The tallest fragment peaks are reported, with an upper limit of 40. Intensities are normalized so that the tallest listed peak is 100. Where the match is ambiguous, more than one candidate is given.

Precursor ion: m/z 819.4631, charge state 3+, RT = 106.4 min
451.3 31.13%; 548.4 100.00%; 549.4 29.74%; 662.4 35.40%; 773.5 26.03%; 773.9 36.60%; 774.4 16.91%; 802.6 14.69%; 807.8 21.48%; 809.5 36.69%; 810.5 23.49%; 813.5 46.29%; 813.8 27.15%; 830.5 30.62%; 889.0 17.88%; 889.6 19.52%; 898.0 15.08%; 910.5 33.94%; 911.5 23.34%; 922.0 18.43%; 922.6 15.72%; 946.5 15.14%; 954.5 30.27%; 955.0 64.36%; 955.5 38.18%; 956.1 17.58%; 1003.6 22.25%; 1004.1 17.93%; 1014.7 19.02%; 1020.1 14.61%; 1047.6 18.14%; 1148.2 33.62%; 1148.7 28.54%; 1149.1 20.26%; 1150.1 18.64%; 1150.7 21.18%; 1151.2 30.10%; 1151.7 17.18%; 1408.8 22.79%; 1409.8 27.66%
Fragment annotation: [(451.3, "y1+"), (548.4, "y2+"), (662.4, "y3+"), (809.5, "y4+"), (910.5, "y5+"), (1047.6, "y6+"), (830.5, "b5+"), (1014.7, "b7+"), (1408.8, "b10+"), (773.9, "b11++"), (954.5, "b14++"), (802.6, "a5+"), (549.4, "y2+ isotope"), (810.5, "y4+ isotope"), (911.5, "y5+ isotope")]
Candidate peptides: {"(+304.21)-LILADALC(+57.02)YAHTFNPK(+304.21) isolated at M+1": "85%", "other": "15%"}
Mods: a TMTpro tag on the N-terminus, carbamidomethylation on C8 and a TMTpro tag on K16
Elemental formula: C101[13C]14H181N23[15N]4O29S
Calculated mass: 2454.3590 Da
Backbone bonds with an ion: 8 of 15
From protein: Cytosol aminopeptidase (LAP3, F6TQJ2)
Location: 369-384
Measured neutral mass: 2455.367 Da (M+1 peak)
Order taken from the database: L1-D5, A6-L7, C8-A10

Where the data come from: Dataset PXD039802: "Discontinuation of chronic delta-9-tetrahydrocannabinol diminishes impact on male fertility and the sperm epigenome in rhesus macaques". Species: Macaca mulatta. Sample conditions: run type: fraction series; material: seminal fluid; mixed conditions: pre-THC, moderate THC, heavy THC and post-discontinuation samples plus pooled reference. Cleaved with trypsin. What were the spectra measured on? Orbitrap Fusion. Fragment tolerance: 0.5 m/z.